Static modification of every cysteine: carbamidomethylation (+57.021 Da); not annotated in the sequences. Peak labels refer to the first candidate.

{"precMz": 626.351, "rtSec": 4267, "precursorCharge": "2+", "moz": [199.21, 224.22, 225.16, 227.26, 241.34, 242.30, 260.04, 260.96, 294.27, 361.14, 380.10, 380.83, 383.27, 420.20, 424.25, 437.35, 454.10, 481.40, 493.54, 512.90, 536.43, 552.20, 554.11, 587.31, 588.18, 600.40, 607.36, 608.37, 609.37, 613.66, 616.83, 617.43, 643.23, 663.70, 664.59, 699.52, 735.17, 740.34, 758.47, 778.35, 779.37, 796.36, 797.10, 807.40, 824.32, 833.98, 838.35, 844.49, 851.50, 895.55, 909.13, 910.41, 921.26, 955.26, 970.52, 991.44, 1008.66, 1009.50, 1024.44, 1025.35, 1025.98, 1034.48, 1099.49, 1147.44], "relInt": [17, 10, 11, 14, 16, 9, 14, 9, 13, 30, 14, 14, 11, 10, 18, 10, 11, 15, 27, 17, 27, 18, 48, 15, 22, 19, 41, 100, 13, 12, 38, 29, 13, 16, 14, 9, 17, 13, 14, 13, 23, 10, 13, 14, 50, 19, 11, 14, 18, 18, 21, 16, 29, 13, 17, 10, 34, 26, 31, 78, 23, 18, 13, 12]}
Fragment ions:
607.36	y5
779.37	y7 +DG
910.41	y8 +M
1025.35	y9 +D
588.18	b5
970.52	b9
1099.49	b10 +E
740.34	b7-H2O
617.43	p-H2O^2
Call: LLDMDGIIVEK(+6)
Confidence: almost certain, 99%
Close rivals: none found
Modifications: a heavy SILAC label on K11
Elemental formula: C49[13C]6H96N12O18S
Explained intensity: 19%
Protein match: Eukaryotic translation initiation factor 3 subunit A (Eif3a, P23116)
Location: 341-351
Taxon: Mus musculus
Stretches of unproven order: I7-V9

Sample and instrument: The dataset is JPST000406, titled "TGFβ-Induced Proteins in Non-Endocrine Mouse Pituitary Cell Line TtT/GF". Sample: Mus musculus. Sample details: strain: TtT/GF; material: cultured cells; silac mix: vehicle (light) and TGFβ (heavy); fraction: fraction 2. The sample was digested using trypsin. Note that the instrument was LTQ Orbitrap. The fragment scans are low resolution (about ±0.5 m/z).